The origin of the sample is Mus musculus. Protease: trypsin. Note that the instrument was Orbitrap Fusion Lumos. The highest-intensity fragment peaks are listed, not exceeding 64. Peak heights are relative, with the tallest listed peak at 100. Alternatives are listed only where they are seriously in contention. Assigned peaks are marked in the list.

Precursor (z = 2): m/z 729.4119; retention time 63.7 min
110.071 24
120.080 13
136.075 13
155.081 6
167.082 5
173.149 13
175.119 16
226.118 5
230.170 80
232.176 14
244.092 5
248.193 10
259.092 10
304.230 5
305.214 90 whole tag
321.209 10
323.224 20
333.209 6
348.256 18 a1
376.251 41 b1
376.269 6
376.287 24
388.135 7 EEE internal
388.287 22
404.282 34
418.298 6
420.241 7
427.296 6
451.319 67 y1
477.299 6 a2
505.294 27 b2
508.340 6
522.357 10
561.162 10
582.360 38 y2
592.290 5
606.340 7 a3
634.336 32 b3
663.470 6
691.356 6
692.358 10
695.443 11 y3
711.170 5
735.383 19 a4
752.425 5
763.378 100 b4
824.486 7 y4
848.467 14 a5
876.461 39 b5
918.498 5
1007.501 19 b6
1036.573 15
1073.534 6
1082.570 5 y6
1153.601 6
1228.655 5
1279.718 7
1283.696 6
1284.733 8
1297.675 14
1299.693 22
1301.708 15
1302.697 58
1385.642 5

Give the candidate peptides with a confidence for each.
(tmtpro)-AEEEIMK(tmtpro)
Reliability: 0.99

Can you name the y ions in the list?
y1, y2, y3, y4 and y6.

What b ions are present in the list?
b1, b2, b3, b4, b5 and b6.

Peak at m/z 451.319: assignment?
m/z: 451.319 | Ion: y1 | Description: the last residue (K), charge 1+

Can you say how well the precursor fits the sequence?
m/z (calc) = 729.4119; error = 0.0 ppm.